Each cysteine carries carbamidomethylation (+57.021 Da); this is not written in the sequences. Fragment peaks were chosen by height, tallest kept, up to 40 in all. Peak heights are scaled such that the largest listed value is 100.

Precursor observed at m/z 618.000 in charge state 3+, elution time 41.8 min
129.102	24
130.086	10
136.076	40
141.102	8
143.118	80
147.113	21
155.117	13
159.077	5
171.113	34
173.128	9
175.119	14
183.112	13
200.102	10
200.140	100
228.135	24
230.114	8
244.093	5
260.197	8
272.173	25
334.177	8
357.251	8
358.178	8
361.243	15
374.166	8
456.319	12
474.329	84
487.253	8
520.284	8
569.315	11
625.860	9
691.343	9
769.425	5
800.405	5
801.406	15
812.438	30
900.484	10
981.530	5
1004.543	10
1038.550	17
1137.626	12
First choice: NISSAQIVGPGPKPEASAK via the M+1 peak, 70%; else NISSAQ[Deamidated]IVGPGPKPEASAK, 15%; else another sequence or form, 15%
From protein: IST1 homolog (IST1, P53990) | Residues: 291-309 | Protein's organism: Homo sapiens | Precursor neutral mass: 1850.978 Da (M+1 peak)
Peaks accounted for (top candidate):
m/z 147.113: y1
m/z 981.530: y10
m/z 1038.550: y11
m/z 1137.626: y12
m/z 569.315: y12++
m/z 625.860: y13++
m/z 812.438: y17++
m/z 228.135: b2
m/z 129.102: y1-H2O
m/z 130.086: y1-NH3
m/z 487.253: y5-H2O
m/z 200.140: a2
m/z 230.114: internal-ASA
m/z 374.166: internal-SSAQ

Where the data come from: Sampled organism(s): Homo sapiens. Sample conditions: material: erythroid cells differentiated from umbilical cord blood; fraction: SCX fraction 4; method: label-free, Q Exactive. Digestion of the proteins employed trypsin. Peptides were fragmented with HCD.